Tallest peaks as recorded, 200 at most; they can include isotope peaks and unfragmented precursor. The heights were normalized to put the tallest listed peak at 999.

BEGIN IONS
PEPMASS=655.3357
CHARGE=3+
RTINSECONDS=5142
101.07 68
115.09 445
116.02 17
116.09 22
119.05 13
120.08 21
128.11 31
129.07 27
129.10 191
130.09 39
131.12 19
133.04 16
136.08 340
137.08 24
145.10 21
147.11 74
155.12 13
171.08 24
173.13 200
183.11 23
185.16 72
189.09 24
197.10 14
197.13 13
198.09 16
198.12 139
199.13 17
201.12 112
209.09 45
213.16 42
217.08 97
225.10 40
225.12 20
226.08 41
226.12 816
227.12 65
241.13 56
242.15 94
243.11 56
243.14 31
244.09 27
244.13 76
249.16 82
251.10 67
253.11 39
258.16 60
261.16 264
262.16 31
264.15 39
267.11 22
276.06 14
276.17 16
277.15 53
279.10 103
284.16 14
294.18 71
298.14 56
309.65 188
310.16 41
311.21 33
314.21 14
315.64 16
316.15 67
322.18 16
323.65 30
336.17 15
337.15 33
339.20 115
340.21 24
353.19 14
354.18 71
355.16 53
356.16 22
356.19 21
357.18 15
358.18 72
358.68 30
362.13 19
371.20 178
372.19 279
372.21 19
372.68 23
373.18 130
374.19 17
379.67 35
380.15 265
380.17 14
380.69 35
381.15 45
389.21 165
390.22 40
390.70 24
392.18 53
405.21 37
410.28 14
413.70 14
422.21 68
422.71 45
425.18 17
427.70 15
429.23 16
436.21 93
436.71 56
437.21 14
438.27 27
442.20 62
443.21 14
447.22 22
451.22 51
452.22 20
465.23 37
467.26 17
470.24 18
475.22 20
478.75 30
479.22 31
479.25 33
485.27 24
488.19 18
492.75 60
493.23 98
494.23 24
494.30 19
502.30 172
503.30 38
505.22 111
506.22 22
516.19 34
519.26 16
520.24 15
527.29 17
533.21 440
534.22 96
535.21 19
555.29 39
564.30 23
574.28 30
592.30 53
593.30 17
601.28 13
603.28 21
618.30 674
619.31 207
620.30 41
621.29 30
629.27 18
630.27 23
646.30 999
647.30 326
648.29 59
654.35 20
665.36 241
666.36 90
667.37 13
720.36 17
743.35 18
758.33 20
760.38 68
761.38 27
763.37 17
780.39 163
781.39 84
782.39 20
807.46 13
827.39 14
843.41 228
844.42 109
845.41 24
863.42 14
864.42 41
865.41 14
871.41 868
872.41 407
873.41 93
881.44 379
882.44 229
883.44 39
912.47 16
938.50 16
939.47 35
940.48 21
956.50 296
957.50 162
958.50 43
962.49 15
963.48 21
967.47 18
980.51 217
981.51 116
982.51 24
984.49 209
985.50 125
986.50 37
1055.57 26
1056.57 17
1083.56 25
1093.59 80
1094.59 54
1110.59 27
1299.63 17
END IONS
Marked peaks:
* 646.30 = b5
* 871.41 = b7
* 226.12 = internal-PQ
* 618.30 = a5
* 533.21 = b4
* 872.41 = b7 iso1
* 881.44 = y7
* 136.08 = immonium Y
* 647.30 = b5 iso1
* 956.50 = a8
* 372.19 = y3-NH3
* 380.15 = internal-TDY
* 261.16 = y2
* 665.36 = y5
* 882.44 = y7 iso1
* 843.41 = b14-H2O++
* 980.51 = y8
* 984.49 = b8
* 619.31 = a5 iso1
* 173.13 = internal-VT-CO
* 129.10 = y1-H2O
* 371.20 = y3-H2O
* 502.30 = y4
* 389.21 = y3
* 780.39 = y6
* 957.50 = a8 iso1
* 198.12 = internal-PQ-CO
* 373.18 = b3
* 985.50 = b8 iso1
* 981.51 = y8 iso1
* 339.20 = internal-IPQ
* 201.12 = internal-VT
* 505.22 = a4
* 279.10 = internal-DY
* 493.23 = internal-TDYL
* 217.08 = internal-TD
* 534.22 = b4 iso1
* 242.15 = internal-QI
* 873.41 = b7 iso2
* 436.21 = b7++
* 666.36 = y5 iso1
* 781.39 = y6 iso1
* 249.16 = internal-YL-CO
* 1093.59 = y9
* 244.13 = y2-NH3
* 147.11 = y1
* 185.16 = internal-IV-CO
* 101.07 = immonium Q
* 251.10 = internal-DY-CO
* 316.15 = internal-VTD
* 227.12 = internal-PQ iso1
* 258.16 = b2
* 492.75 = b8++
* 241.13 = b2-NH3
* 298.14 = internal-VTD-H2O
* 436.71 = b7++ iso1
* 243.11 = internal-QN
* 1094.59 = y9 iso1
* 277.15 = internal-YL
* 392.18 = internal-DYL
* 381.15 = internal-TDY iso1
* 958.50 = a8 iso2
* 213.16 = internal-IV
* 864.42 = y7-NH3
* 620.30 = a5 iso2
* 390.22 = y3 iso1
* 130.09 = y1-NH3
* 883.44 = y7 iso2
* 503.30 = y4 iso1
* 405.21 = internal-YLQ
* 986.50 = b8 iso2
* 516.19 = b4-NH3
* 262.16 = y2 iso1
* 243.14 = y2-H2O
* 323.65 = b5++
* 438.27 = internal-PQIV
* 1055.57 = a9
* 1083.56 = b9
* 485.27 = y4-NH3
* 494.23 = internal-TDYL iso1
* 982.51 = parent++
* 189.09 = internal-TD-CO
* 340.21 = internal-IPQ iso1
* 390.70 = y6++
* 137.08 = immonium Y iso1
* 183.11 = internal-VT-H2O
* 267.11 = b4++
* 506.22 = a4 iso1
* 356.16 = b3-NH3
* 963.48 = y8-NH3
* 356.19 = internal-LQN
* 654.35 = internal-PQIVTD
* 782.39 = y6 iso2
* 362.13 = internal-TDY-H2O
* 372.21 = y3-H2O iso1
* 629.27 = b5-NH3
* 967.47 = b8-NH3
* 743.35 = b6
* 374.19 = b3 iso1
* 763.37 = y6-NH3
* 1299.63 = b11
* 1056.57 = a9 iso1
* 199.13 = internal-PQ-CO iso1
* 429.23 = internal-IVTD
* 133.04 = immonium C(cam)
* 519.26 = internal-YLQN
* 427.70 = b7-NH3++
* 962.49 = y8-H2O
* 520.24 = internal-DYLQ
* 276.06 = internal-DC[+57.0215]
* 314.21 = internal-IVT
* 863.42 = y7-H2O
* 865.41 = y7-NH3 iso1
* 437.21 = b7++ iso2
* 667.37 = y5 iso2
Top hit: TRDC[+57.0215]IPQIVTDYLQNK
Reliability: firm, 99%
Molecular formula: C84H138N24O28S
Monoisotopic mass: 1962.9833 Da
Explained intensity: 81%
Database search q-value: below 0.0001
Taxon: Mus musculus
Observed mass: 1962.985 Da
Order taken from the database: T1-R2

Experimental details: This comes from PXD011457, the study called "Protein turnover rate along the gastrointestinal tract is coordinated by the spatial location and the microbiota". The specimen is from Mus musculus. The study measures protein turnover and expression of intestinal epithelial cell proteins in mice by in vivo stable isotope labelling over time. Five intestinal segments are compared, and germ-free mice are compared with conventionally raised mice. Digestion protease: trypsin. MS/MS fragmentation: HCD.